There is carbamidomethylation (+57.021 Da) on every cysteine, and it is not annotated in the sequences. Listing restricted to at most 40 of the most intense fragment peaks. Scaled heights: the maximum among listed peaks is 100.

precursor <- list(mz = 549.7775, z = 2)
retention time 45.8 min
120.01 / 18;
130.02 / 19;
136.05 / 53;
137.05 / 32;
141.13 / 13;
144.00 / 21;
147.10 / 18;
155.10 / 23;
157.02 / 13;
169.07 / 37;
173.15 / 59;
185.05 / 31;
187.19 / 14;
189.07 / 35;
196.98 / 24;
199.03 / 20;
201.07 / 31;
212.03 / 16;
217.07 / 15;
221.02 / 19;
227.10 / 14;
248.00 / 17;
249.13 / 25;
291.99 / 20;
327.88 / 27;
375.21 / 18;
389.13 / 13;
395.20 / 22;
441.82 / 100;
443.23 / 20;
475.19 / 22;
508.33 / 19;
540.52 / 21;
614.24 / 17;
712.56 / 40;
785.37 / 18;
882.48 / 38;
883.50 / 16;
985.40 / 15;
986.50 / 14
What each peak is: y1 +K (147.10), y2 +T (248.00), y3 +F (395.20), y4 +L (508.33), y6 +NY (785.37), y7 +P (882.48), y7(2+) (441.82), b2 +DT (217.07), y1-NH3 (130.02), b2-H2O (199.03), a2 (189.07), immonium F (120.01), immonium Y (136.05), y7 iso1 (883.50)
Candidate: DTPNYLFTK [confident]
PTMs: none | Formula: C51H75N11O16 | Precursor error: +1.0 ppm | Cleavages seen: 6 of 8 | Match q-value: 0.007 | Taxon: Saccharomyces cerevisiae | Observed mass: 1097.540 Da | Order not fixed by the main ion series: D1-T2, N4-Y5

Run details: Organism(s): Saccharomyces cerevisiae. Experimental condition: material: chromatin fraction. Enzymatic digestion was performed using trypsin. Spectra were acquired by HCD fragmentation; the instrument was Orbitrap Fusion. MS2 resolution: low (0.5 m/z tolerance).